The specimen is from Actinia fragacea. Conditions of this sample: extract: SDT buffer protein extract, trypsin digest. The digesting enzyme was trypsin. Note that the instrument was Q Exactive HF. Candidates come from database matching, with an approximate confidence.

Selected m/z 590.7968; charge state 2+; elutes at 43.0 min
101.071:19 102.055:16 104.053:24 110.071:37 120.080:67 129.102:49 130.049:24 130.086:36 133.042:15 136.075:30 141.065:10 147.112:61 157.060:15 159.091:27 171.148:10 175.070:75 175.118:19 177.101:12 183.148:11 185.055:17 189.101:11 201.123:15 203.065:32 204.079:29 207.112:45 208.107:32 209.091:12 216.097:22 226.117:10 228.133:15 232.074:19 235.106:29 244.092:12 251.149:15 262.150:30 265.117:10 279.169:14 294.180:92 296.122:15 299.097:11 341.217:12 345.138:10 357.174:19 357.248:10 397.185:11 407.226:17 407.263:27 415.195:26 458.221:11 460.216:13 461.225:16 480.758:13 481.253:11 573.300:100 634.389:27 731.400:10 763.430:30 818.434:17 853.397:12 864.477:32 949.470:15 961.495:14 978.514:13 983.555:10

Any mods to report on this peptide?
No, none.

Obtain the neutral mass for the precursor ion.
With 1.00728 as the proton mass, (m/z − 1.00728) × 2 = 1179.579 Da.

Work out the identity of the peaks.
imm(E) (102.055) | imm(F) (120.080) | y1-H2O (129.102) | y1-NH3 (130.086) | y1 (147.112) | a2 (175.070) | b2-H2O (185.055) | b2 (203.065) | y2 (294.180) | b3-H2O (299.097) | internal NLI (341.217) | internal NTE (345.138) | internal ENL (357.174) | y3 (407.263) | internal TENL (458.221) | y8-H2O++ (480.758) | y8-NH3++ (481.253) | y5 (634.389) | y6 (763.430) | y7 (864.477) | y8-NH3 (961.495) | y8 (978.514)

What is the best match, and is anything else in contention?
  DSNTENLIFK, very high

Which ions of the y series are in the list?
y1, y2, y3, y5, y6, y7 and y8.

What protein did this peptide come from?
Fumarylacetoacetate hydrolase domain-containing protein 2-like (LOC116302201, A0A6P8IKK9, Actinia tenebrosa), residues 218 to 227.

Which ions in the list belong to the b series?
b2.

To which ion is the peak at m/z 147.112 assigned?
Assignment for m/z 147.112: y1, i.e. the last residue (K), charge 1+.